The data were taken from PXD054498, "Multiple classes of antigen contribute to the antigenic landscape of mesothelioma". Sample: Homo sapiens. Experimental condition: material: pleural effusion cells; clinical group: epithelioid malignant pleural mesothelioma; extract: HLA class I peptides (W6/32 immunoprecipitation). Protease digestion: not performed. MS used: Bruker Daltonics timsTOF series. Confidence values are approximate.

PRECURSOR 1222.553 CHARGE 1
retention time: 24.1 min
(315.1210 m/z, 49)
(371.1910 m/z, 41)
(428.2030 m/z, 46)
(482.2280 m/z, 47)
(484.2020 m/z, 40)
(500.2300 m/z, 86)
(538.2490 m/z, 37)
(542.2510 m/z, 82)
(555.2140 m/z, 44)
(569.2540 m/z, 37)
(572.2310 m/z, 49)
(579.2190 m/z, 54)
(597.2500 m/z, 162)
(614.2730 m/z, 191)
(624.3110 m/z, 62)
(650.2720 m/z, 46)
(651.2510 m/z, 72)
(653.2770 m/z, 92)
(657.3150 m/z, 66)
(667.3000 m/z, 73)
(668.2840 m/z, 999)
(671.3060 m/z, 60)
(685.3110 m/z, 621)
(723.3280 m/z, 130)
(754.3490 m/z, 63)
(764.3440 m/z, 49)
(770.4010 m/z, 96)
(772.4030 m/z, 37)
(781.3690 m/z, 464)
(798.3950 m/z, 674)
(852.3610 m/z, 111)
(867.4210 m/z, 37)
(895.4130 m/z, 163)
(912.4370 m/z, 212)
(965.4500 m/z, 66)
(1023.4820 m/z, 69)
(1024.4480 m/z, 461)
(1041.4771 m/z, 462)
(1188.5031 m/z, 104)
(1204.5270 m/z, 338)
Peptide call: QEIENAINEY, 99%
PTMs: none | Elemental formula: C52H79N13O21 | Backbone bonds with an ion: 8 of 9 | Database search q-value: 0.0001 | Species: Homo sapiens | Measured neutral mass: 1221.546 Da | Order taken from the database: Q1-E2
Peak labels: y4 538.2490, y6 723.3280, y7 852.3610, y8 965.4500, b3 371.1910, b4 500.2300, b5 614.2730, b6 685.3110, b7 798.3950, b8 912.4370, b9 1041.4771, b5-NH3 597.2500, b6-H2O 667.3000, b6-NH3 668.2840, b7-NH3 781.3690, b8-NH3 895.4130, b9-NH3 1024.4480, a6 657.3150, a7 770.4010, precursor-H2O 1204.5270